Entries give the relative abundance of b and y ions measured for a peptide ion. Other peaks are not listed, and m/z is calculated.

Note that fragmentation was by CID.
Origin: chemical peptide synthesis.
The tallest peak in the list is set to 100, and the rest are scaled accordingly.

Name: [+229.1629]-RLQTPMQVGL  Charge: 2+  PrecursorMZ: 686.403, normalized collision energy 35
386.271 3 b1
478.781 7 b6^2
499.355 1 b2
542.810 100 b7^2
592.345 49 b8^2
620.855 27 b9^2
627.414 7 b3
644.344 7 y6
728.462 9 b4
745.391 2 y7
956.555 8 b6
1084.614 12 b7
1183.682 1 b8

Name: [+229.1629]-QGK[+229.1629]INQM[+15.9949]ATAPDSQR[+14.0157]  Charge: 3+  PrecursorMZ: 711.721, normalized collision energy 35
317.193 2 y2
358.229 6 b1
386.758 8 b3^2
404.225 76 y3
415.250 2 b2
430.217 4 y8^2
443.300 11 b4^2
500.321 17 b5^2
519.252 3 y4
564.351 32 b6^2
567.764 16 y10^2
616.305 34 y5
624.786 10 y11^2
637.868 23 b7^2
673.387 23 b8^2
681.328 12 y12^2
687.342 20 y6
723.911 12 b9^2
759.429 28 b10^2
772.508 5 b3
788.390 18 y7
807.956 1 b11^2
859.427 15 y8
865.469 100 b12^2
885.592 6 b4
888.467 15 y14^2
908.985 2 b13^2
973.014 7 b14^2
999.635 4 b5
1006.462 6 y9
1127.694 2 b6
1134.521 4 y10
1248.564 3 y11

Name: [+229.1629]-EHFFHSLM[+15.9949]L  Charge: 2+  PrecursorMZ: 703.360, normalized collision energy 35
279.137 9 y2
359.213 4 b1
392.221 5 y3
464.237 20 b5^2
479.253 3 y4
496.272 7 b2
507.753 30 b6^2
564.295 30 b7^2
616.312 18 y5
637.813 100 b8^2
643.340 18 b3
763.381 7 y6
790.409 30 b4
910.449 4 y7
927.467 36 b5
1014.500 11 b6
1047.508 3 y8
1127.583 11 b7

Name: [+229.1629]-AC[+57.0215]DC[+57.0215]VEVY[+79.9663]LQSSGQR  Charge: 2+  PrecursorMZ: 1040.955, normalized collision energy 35
301.207 3 b1
360.199 4 y3
388.206 1 y7^2
447.231 9 y4
461.238 11 b2
534.263 18 y5
559.255 4 y9^2
576.265 100 b3
623.777 2 y10^2
662.322 11 y6
673.311 2 y11^2
736.296 18 b4
753.326 2 y12^2
775.406 17 y7
835.364 35 b5
890.855 7 y14^2
964.407 55 b6
1018.435 67 y8
1063.475 34 b7
1117.504 34 y9
1246.546 4 y10
1306.505 20 b8
1345.615 11 y11
1419.589 19 b9
1505.645 38 y12
1547.647 17 b10
1620.672 7 y13
1634.679 2 b11
1778.733 1 b13
1780.703 2 y14
1906.791 8 b14

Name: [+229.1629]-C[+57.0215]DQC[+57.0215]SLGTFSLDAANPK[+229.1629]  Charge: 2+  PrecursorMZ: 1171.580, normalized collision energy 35
376.276 14 y1
390.201 8 b1
473.328 100 y2
505.228 39 b2
587.371 23 y3
633.286 24 b3
658.409 15 y4
675.367 1 y11^2
729.446 89 y5
793.317 15 b4
844.473 27 y6
880.349 21 b5
957.557 11 y7
993.433 36 b6
1044.589 28 y8
1050.455 21 b7
1151.502 16 b8
1191.657 13 y9
1292.705 11 y10
1298.571 25 b9
1349.726 40 y11
1385.603 15 b10
1462.810 10 y12
1498.687 13 b11
1549.842 16 y13
1613.714 100 b12
1684.751 17 b13
1709.873 6 y14
1755.788 23 b14
1837.932 14 y15
1869.831 58 b15
1952.958 3 y16
1966.884 3 b16

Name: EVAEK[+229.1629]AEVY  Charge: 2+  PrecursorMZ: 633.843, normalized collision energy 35
229.118 1 b2
281.150 5 y2
300.155 2 b3
393.732 3 b5^2
419.747 5 y5^2
429.198 7 b4
481.229 2 y4
493.771 19 b7^2
519.787 8 y7^2
543.306 100 b8^2
786.456 6 b5
838.487 2 y5
857.493 5 b6
967.530 2 y6
986.536 10 b7
1038.567 2 y7
1085.604 1 b8

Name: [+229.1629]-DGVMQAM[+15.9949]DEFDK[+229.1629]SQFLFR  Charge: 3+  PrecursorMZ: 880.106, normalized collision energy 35
577.848 75 y7^2
708.896 25 y9^2
773.417 100 y10^2
797.430 12 y6
830.930 25 y11^2
831.423 25 b6
1028.990 25 b14^2
1093.486 12 b8
1147.561 12 y17^2
1232.600 12 b17^2

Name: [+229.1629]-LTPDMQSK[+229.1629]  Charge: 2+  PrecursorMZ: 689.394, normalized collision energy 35
343.254 32 b1
361.707 2 y4^2
376.276 17 y1
444.302 46 b2
463.308 16 y2
467.747 2 y6^2
518.271 4 y7^2
541.355 2 b3
591.366 8 y3
656.382 71 b4
722.407 75 y4
787.422 7 b5
837.434 7 y5
915.481 6 b6
934.487 100 y6
1002.513 9 b7
1035.534 42 y7

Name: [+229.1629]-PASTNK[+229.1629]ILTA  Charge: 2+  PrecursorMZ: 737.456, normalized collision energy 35
398.260 9 b2
485.292 8 b3
529.324 73 b6^2
585.866 85 b7^2
586.340 55 b4
642.408 100 b8^2
692.932 47 b9^2
700.383 6 b5
774.529 5 y5
888.572 7 y6
989.619 9 y7
1057.641 3 b6
1076.651 14 y8
1147.688 5 y9
1170.725 2 b7
1283.809 1 b8

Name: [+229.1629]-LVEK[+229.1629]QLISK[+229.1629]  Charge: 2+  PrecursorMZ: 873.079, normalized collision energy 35
343.254 25 b1
376.276 67 y1
442.323 13 b2
463.308 93 y2
464.815 13 b4^2
528.845 16 b5^2
571.365 39 b3
576.392 38 y3
585.387 30 b6^2
587.900 72 y6^2
641.929 29 b7^2
652.421 20 y7^2
685.445 16 b8^2
689.476 41 y4
701.955 72 y8^2
817.534 40 y5
928.623 34 b4
1056.682 38 b5
1169.766 57 b6
1174.792 43 y6
1282.850 100 b7
1303.835 28 y7
1369.882 31 b8
1402.903 30 y8

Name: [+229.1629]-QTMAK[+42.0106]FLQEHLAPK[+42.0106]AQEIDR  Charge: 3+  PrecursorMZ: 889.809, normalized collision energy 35
290.146 3 y2
358.229 3 b1
403.230 3 y3
416.233 5 b5^2
451.241 1 y7^2
459.276 3 b2
489.768 7 b6^2
499.767 3 y8^2
532.273 3 y4
546.310 5 b7^2
590.317 5 b3
591.828 1 y10^2
610.339 1 b8^2
660.331 13 y5
661.354 11 b4
674.860 8 b9^2
731.368 9 y6
743.390 91 b10^2
788.908 4 y13^2
799.932 67 b11^2
831.460 22 b5
835.450 80 b12^2
845.450 6 y14^2
901.474 3 y7
918.984 4 y15^2
969.029 3 b14^2
978.528 20 b6
998.527 100 y8
1004.037 2 y16^2
1004.548 5 b15^2
1039.555 2 y17^2
1068.577 5 b16^2
1069.564 76 y9
1091.612 18 b7
1105.075 2 y18^2
1133.099 6 b17^2
1155.599 5 y19^2
1182.648 30 y10
1189.641 3 b18^2
1219.671 12 b8
1247.154 18 b19^2
1319.707 7 y11
1348.713 23 b9
1448.749 3 y12
1485.772 1 b10
1576.808 1 y13
1669.893 2 b12